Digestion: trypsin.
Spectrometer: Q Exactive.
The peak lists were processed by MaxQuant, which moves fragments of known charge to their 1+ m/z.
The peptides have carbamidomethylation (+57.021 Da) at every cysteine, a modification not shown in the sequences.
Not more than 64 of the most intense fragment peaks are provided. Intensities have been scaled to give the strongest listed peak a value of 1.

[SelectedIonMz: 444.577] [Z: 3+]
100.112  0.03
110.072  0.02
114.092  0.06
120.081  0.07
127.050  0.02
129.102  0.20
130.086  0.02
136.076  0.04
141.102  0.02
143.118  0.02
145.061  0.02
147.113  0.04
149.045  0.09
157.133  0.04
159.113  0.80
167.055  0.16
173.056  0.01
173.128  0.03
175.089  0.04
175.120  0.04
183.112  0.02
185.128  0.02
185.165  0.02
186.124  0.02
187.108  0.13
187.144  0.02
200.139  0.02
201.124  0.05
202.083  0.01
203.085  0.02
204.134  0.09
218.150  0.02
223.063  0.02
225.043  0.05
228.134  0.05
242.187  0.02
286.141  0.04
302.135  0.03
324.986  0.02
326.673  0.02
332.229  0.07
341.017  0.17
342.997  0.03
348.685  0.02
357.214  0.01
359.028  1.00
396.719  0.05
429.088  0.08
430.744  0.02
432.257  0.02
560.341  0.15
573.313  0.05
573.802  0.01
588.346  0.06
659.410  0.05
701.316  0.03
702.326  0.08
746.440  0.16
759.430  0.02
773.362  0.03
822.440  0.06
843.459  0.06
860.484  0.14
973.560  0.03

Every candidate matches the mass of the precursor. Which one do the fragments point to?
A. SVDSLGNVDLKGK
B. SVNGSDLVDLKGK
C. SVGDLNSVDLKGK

Answer C: SVGDLNSVDLKGK.

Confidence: 99%
Identified fragments: a2+ at 159.113; y1-H2O+ at 129.102; y7+ at 746.440; y5+ at 560.341; y8+ at 860.484; b2+ at 187.108; y2+ at 204.134; y3+ at 332.229; y8-NH3+ at 843.459; y11++ at 573.313; y6+ at 659.410; internal GDL at 286.141; y1+ at 147.113; internal SVD at 302.135; y9+ at 973.560; y1-NH3+ at 130.086; y2-H2O+ at 186.124; y8++ at 430.744; internal DLK at 357.214